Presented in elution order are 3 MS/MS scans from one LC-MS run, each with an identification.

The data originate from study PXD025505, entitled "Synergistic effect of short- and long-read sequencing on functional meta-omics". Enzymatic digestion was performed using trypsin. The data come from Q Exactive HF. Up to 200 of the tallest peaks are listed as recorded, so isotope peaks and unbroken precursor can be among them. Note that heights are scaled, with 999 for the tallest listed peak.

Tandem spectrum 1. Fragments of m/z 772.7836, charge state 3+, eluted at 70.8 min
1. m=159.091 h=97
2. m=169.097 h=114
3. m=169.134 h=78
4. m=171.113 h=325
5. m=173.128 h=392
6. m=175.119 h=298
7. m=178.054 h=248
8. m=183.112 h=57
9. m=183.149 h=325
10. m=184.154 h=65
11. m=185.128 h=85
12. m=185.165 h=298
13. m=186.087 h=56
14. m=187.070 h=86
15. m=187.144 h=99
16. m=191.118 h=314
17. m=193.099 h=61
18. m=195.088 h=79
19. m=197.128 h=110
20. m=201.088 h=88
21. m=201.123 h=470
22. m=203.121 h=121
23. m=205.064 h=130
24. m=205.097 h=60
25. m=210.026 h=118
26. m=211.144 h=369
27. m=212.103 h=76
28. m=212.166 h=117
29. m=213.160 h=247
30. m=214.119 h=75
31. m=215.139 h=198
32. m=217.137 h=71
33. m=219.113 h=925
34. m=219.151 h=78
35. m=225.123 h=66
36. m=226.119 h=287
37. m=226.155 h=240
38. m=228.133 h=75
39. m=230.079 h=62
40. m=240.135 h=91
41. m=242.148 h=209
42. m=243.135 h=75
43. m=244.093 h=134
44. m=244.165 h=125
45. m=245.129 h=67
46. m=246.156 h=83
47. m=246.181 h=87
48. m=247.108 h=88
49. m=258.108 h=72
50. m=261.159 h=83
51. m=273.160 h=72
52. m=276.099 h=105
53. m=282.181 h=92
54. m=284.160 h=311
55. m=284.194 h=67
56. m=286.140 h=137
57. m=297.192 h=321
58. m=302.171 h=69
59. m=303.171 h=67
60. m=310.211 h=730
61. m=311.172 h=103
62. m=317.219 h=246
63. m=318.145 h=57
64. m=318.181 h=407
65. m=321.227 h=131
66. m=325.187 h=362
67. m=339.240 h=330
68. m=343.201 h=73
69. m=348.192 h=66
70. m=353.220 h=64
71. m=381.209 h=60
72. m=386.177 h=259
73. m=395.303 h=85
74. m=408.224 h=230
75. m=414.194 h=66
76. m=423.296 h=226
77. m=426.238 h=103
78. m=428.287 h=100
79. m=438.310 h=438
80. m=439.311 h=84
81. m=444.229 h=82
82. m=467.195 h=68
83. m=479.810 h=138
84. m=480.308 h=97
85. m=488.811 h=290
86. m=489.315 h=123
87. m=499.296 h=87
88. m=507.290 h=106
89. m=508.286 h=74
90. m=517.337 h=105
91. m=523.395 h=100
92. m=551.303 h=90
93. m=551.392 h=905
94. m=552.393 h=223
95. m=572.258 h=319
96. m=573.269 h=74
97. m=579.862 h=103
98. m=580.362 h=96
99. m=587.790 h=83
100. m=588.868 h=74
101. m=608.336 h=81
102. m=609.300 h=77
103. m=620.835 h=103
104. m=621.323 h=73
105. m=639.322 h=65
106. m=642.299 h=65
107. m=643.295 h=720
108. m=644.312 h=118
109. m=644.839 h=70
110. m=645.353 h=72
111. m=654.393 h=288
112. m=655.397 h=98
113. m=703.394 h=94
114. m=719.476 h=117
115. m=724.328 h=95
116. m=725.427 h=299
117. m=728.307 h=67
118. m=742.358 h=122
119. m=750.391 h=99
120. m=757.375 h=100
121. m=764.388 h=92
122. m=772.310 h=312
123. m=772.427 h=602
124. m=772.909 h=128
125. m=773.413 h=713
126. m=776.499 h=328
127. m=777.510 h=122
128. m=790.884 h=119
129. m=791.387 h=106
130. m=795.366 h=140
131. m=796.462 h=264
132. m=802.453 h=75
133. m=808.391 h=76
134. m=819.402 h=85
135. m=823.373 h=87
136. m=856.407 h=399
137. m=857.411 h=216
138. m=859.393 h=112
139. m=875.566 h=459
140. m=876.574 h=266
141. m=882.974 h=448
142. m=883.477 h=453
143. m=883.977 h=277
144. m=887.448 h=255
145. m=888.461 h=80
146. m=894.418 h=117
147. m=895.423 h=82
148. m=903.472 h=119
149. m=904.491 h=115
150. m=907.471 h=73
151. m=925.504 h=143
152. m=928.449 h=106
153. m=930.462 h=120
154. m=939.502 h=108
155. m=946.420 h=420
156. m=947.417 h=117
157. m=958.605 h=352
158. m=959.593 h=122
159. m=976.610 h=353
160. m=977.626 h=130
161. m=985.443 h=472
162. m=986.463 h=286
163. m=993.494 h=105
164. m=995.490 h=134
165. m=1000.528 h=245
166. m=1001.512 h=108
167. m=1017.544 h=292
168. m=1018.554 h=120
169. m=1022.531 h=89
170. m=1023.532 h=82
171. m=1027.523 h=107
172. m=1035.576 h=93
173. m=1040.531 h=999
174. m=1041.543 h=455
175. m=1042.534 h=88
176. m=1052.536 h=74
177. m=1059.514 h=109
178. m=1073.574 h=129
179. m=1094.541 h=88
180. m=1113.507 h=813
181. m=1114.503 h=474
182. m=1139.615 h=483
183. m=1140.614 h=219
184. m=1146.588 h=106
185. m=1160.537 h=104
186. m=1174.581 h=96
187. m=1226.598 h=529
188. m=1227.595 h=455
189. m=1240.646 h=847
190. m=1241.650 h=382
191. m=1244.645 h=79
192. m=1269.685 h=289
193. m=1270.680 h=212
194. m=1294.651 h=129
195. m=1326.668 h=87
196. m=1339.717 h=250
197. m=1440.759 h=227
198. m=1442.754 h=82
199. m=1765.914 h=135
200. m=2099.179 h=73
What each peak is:
b4-NH3++ 211.144
internal PAG 226.119
b2 226.155
internal AGV 228.133
y2 246.181
internal IPA 282.181
internal TVT-H2O 284.160
internal TVT 302.171
internal PIV 310.211
y3 317.219
b3-H2O 321.227
internal PAGV 325.187
b3 339.240
internal PIVI 423.296
b4 438.310
b4 isotope 439.311
b10-H2O++ 479.810
b10-H2O++ isotope 480.308
b10++ 488.811
b10++ isotope 489.315
y5 517.337
a5 523.395
b5 551.392
b5 isotope 552.393
b12-H2O++ 579.862
b12-H2O++ isotope 580.362
b12++ 588.868
y12++ 620.835
y6 654.393
y6 isotope 655.397
b7 719.476
y7 725.427
b8 776.499
y8 796.462
b9 875.566
b9 isotope 876.574
y18++ 882.974
y18++ isotope 883.477
y18++ 2nd isotope 883.977
y9 925.504
y19++ 939.502
b10-H2O 958.605
b10-NH3 959.593
b10 976.610
y10-H2O 1022.531
y10-H2O isotope 1023.532
b21++ 1035.576
y10 1040.531
y10 isotope 1041.543
y11 1139.615
y11 isotope 1140.614
y12 1240.646
y12 isotope 1241.650
y13 1339.717
y14 1440.759
Peptide call: KPIVIPAGVTVTVDEAAHTVAVK as its M+1 isotope
Estimated probability: 99%
Also possible: -

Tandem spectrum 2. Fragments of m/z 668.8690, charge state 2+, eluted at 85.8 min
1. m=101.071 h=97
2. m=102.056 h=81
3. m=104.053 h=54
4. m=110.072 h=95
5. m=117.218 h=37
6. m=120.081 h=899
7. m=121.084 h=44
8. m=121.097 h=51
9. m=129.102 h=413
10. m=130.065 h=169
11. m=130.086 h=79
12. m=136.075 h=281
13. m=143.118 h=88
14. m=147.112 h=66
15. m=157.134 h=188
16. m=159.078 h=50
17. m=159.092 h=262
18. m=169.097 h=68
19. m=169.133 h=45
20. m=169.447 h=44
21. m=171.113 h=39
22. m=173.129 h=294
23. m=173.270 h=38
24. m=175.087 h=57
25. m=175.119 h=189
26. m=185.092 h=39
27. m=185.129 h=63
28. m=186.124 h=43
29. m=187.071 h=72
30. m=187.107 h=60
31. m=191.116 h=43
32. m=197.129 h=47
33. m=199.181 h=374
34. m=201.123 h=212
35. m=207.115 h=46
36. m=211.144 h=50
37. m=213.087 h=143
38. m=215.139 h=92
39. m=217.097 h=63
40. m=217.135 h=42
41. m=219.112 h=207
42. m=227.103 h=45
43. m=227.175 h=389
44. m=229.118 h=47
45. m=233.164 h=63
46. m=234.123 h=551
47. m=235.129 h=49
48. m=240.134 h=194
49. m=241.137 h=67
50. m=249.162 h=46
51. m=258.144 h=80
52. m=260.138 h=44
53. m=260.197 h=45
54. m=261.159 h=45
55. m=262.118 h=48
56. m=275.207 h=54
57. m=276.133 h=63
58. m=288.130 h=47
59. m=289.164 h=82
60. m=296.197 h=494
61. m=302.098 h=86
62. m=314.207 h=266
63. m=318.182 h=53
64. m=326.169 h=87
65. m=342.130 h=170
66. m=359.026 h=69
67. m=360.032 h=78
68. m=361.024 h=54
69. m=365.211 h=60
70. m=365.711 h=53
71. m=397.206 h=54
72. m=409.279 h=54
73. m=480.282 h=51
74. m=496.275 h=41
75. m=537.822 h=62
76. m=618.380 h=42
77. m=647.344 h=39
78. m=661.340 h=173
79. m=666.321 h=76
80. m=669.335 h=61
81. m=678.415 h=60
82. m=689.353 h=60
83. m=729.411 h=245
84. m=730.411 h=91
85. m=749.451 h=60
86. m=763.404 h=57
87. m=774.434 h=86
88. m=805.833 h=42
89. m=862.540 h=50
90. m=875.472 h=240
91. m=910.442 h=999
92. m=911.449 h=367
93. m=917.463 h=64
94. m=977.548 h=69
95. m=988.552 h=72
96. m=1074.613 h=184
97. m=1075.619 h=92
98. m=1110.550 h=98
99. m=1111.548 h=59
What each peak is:
immonium F 120.081
immonium F isotope 121.084
y1-H2O 129.102
y1-NH3 130.086
immonium Y 136.075
y1 147.112
a2 234.123
a2 isotope 235.129
y2 260.197
b2 262.118
internal PDL 326.169
internal PDLA 397.206
y4 480.282
internal PDLAV 496.275
y10++ 537.822
y6 678.415
y7 749.451
y8 862.540
y9 977.548
y10 1074.613
y10 isotope 1075.619
Peptide call: NFPDLAVVYGLK as its M+1 isotope
Estimated probability: 90%
Also possible: -

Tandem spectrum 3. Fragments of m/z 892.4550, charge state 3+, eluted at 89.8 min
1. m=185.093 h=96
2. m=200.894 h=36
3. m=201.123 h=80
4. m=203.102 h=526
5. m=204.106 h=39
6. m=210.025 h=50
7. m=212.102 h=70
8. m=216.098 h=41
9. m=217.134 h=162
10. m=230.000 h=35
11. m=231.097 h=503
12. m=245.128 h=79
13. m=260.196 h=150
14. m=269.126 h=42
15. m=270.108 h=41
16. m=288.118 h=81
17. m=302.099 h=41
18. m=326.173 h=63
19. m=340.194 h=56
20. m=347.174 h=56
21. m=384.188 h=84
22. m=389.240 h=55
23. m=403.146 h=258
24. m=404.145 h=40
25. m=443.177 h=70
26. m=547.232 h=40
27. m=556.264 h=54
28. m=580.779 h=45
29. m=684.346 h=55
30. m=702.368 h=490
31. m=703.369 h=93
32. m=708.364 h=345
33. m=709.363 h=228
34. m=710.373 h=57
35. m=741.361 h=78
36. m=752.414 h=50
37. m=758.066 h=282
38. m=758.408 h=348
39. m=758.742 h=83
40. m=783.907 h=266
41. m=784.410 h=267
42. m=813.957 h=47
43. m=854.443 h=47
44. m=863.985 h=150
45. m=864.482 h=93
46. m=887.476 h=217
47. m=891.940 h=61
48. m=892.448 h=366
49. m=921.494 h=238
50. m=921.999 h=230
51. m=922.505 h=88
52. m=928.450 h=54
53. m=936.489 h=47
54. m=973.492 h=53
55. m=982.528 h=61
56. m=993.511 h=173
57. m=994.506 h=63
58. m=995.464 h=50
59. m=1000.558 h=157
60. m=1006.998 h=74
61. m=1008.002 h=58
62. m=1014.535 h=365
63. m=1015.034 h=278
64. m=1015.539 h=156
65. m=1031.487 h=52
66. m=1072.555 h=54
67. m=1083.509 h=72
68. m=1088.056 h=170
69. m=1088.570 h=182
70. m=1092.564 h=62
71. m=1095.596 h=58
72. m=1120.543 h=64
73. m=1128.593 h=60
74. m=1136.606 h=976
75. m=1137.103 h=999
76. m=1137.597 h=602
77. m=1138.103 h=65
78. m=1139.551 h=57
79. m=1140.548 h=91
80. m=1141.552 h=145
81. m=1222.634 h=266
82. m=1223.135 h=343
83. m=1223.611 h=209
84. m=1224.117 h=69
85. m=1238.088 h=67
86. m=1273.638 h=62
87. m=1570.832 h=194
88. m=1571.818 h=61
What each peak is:
internal PS 185.093
a2 203.102
a2 isotope 204.106
internal PF-CO 217.134
b2 231.097
internal PF 245.128
y2 260.196
b3-H2O 270.108
b3 288.118
internal EGD 302.099
y3 389.240
b4 403.146
internal PSEE 443.177
y6-H2O 684.346
y6 702.368
y6 isotope 703.369
y15++ 863.985
y15++ isotope 864.482
y8 887.476
y16++ 921.494
y16++ isotope 921.999
y16++ 2nd isotope 922.505
y9 1000.558
y17++ 1014.535
y17++ isotope 1015.034
y17++ 2nd isotope 1015.539
y18++ 1088.056
y19++ 1136.606
y19++ isotope 1137.103
y19++ 2nd isotope 1137.597
y19++ 3rd isotope 1138.103
y21++ 1222.634
y21++ isotope 1223.135
Peptide call: TEGDPFWDTIRDQILGKPSEEIK as its M+1 isotope
Estimated probability: 99%
Also possible: -